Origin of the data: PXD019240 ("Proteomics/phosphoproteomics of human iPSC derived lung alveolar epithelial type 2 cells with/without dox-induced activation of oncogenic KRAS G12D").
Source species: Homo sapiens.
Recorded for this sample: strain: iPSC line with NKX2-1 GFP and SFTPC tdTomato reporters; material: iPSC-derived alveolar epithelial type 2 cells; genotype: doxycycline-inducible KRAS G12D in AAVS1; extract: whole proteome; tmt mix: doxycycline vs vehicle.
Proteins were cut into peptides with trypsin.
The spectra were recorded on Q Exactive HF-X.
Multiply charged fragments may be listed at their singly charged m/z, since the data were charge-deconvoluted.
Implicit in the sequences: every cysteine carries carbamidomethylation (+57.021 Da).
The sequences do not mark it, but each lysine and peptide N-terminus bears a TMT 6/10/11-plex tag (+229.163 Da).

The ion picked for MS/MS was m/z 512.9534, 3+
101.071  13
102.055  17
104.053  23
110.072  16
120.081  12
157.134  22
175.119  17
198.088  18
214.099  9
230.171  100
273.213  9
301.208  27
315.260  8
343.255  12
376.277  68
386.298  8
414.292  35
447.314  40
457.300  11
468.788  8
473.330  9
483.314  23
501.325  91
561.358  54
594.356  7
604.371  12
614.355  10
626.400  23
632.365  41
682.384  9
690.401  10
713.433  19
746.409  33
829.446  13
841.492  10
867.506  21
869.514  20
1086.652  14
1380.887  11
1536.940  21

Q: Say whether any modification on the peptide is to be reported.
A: No, none.

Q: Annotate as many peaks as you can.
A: y1 +K (376.277); y2 +A (447.314); y3 +N (561.358); y4 +E (690.401); b1 +A (301.208); b2 +L (414.292); b3 +S (501.325); b4 +M (632.365); b5 +N (746.409); b3-H2O (483.314); b4-H2O (614.355); b6-H2O (829.446); a1 (273.213); a2 (386.298); a3 (473.330); a4 (604.371); imm. E (102.055); imm. M (104.053); intact tag (230.171)

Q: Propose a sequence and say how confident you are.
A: ALSMNTENAK
Assignment confidence: 0.99

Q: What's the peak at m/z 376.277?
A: m/z: 376.277 | Ion: y1 | Description: the last residue (K), charge 1+

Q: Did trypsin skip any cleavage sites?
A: No, none.

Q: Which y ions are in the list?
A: y1, y2, y3 and y4.